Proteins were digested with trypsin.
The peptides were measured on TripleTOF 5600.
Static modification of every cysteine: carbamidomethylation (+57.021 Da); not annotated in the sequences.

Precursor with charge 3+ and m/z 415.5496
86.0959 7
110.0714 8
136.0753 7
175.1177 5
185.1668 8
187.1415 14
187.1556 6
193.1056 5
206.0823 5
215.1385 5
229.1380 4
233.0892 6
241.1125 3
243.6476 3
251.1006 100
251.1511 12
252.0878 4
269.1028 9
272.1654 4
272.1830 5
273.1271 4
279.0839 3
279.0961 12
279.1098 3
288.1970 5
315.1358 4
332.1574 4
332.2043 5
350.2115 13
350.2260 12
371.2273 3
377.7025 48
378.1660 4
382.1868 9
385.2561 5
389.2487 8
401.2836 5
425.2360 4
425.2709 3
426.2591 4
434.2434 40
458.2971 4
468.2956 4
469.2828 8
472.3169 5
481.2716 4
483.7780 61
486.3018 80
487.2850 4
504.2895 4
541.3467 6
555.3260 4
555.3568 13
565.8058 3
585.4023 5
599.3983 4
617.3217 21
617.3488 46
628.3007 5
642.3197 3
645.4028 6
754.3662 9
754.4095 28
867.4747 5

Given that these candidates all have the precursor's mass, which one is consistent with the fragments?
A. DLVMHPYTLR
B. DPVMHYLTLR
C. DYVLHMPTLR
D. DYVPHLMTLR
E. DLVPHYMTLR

DYVLHMPTLR, choice C.

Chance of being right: 0.99
Peak annotations:
86.10 L/I immonium
110.07 H immonium
136.08 Y immonium
175.12 y1
187.14 int TL-CO
215.14 int TL
241.11 int HM-CO
251.10 a2
251.15 int LH
269.10 int HM
279.10 b2
288.20 y2
377.70 y6++
378.17 b3
382.19 int LHM
389.25 y3
425.24 y7-H2O++
434.24 y7++
468.30 y4-H2O
483.78 y8++
486.30 y4
617.35 y5
628.30 b5
754.41 y6
867.47 y7